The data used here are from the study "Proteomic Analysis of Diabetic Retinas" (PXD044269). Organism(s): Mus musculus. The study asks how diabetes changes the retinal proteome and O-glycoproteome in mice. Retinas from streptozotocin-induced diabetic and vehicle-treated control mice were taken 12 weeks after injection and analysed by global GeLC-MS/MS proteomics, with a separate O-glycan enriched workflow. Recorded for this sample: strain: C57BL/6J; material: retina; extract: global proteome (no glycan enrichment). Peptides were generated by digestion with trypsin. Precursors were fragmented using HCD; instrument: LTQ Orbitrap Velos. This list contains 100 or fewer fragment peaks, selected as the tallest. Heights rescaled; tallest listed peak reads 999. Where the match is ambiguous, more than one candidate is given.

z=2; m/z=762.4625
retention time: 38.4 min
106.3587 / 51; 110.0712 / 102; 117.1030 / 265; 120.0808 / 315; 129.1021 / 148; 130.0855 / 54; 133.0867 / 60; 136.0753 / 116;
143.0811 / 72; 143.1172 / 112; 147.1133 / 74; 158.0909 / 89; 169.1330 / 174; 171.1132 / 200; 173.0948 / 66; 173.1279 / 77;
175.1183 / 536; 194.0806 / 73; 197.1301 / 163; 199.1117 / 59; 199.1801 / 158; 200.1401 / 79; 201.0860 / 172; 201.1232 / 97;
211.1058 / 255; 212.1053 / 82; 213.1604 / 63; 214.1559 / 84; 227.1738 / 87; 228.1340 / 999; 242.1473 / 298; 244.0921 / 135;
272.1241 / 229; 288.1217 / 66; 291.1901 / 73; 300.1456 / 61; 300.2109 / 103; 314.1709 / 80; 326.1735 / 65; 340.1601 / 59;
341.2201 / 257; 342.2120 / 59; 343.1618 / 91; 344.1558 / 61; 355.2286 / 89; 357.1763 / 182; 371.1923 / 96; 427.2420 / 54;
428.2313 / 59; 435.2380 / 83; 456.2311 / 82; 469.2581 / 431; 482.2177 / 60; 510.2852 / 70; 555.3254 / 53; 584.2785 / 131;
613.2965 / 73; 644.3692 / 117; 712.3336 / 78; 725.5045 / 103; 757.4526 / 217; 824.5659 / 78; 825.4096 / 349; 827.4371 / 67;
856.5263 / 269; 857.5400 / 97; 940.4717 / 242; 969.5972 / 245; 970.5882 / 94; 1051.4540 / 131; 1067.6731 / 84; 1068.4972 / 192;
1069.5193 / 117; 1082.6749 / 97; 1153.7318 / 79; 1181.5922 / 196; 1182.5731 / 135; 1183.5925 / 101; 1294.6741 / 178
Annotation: 175.1183 (y1), 242.1473 (b3), 856.5263 (y7), 969.5972 (y8), 272.1241 (int(AAE)), 757.4526 (y6), 171.1132 (b2), 644.3692 (y5), 143.1172 (a2), 1082.6749 (y9), 371.1923 (b4), 343.1618 (int(AAEA)), 158.0909 (y1-NH3), 214.1559 (a3), 314.1709 (int(EAL)), 1153.7318 (y10)
Best candidate: VAAEALLVLQELVR (very high, 99%)
PTMs: none
Molecular formula: C69H122N18O20
Monoisotopic mass: 1522.9083 Da
Error: +1.4 ppm
Backbone bonds with an ion: 9 of 13
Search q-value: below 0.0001
Taxon: Mus musculus
Observed mass: 1522.910 Da
Residues the ladder does not order: V1-A2, Q10-V13